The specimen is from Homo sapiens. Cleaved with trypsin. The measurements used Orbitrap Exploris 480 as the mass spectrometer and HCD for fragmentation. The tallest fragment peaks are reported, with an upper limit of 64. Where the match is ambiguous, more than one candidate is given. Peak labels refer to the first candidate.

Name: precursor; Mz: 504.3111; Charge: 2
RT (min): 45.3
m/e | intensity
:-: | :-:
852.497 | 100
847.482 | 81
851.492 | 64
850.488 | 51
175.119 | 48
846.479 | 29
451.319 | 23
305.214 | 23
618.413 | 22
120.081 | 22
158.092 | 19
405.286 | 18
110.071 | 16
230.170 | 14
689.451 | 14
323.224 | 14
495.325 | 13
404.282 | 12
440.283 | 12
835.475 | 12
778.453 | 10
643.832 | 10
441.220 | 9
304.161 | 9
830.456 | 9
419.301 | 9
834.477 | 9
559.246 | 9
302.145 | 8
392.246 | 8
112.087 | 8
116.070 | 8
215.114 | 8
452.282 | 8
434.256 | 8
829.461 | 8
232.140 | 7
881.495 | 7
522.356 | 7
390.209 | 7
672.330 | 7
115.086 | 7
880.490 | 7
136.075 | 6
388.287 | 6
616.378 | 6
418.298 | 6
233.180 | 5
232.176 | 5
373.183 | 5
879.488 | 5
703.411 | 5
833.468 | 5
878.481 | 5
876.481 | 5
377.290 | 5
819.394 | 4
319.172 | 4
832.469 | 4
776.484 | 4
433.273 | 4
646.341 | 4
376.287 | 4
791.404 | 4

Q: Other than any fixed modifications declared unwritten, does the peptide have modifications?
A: Yes, it bears a TMTpro tag on the N-terminus.

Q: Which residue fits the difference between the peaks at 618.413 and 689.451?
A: The gap equals 71.038 and corresponds to alanine (A), which has a residue mass of 71.037.

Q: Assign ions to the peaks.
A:
175.119: y1
305.214: tag ion
618.413: b3
158.092: y1-17
689.451: b4
302.145: y3-17
392.246: b1
112.087: Imm-R-17
215.114: y2-17
232.140: y2
390.209: y4
616.378: y6
373.183: y4-17
319.172: y3
776.484: b5

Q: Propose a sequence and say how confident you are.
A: [TMTpro]-SLLASGR 95%